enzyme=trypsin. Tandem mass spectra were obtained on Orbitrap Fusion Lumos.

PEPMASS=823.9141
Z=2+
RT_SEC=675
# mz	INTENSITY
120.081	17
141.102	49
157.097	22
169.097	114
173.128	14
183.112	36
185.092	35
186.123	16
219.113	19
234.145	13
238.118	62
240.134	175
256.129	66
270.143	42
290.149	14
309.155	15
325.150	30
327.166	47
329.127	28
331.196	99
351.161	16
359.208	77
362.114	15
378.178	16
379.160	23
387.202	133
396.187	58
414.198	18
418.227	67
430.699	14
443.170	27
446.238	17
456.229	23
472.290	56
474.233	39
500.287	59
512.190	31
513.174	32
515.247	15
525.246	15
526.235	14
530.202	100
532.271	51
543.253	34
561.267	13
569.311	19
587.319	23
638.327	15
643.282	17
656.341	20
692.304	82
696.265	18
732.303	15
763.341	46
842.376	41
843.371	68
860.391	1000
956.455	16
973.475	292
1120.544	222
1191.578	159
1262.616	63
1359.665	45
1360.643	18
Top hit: LSSPAAFLPAC(+57.02)NSPSK [99%]
PTMs: carbamidomethylation on C11 | Formula: C72H115N19O23S | Mass error: +0.2 ppm | Cleavages seen: 12 of 15 | Order taken from the database: L1-S3, S15-K16
Labelled peaks: 120.081 = imm. F, 141.102 = internal-PA-CO, 157.097 = internal-SP-CO, 169.097 = internal-PA, 173.128 = a2, 183.112 = b2-H2O, 185.092 = internal-SP, 219.113 = internal-AF, 234.145 = y2, 238.118 = internal-SPA-H2O, 240.134 = internal-PAA, 256.129 = internal-SPA, 270.143 = b3-H2O, 290.149 = internal-AAF, 327.166 = internal-SPAA, 329.127 = internal-PAC(+57.02), 331.196 = y3, 362.114 = internal-C(+57.02)NS, 387.202 = internal-PAAF, 418.227 = y4, 430.699 = y8++, 443.170 = internal-PAC(+57.02)N, 500.287 = internal-PAAFL, 515.247 = y5-NH3, 530.202 = internal-PAC(+57.02)NS, 532.271 = y5, 656.341 = b7-H2O, 692.304 = y6, 763.341 = y7, 842.376 = y8-H2O, 843.371 = y8-NH3, 860.391 = y8, 956.455 = y9-NH3, 973.475 = y9, 1120.544 = y10, 1191.578 = y11, 1262.616 = y12, 1359.665 = y13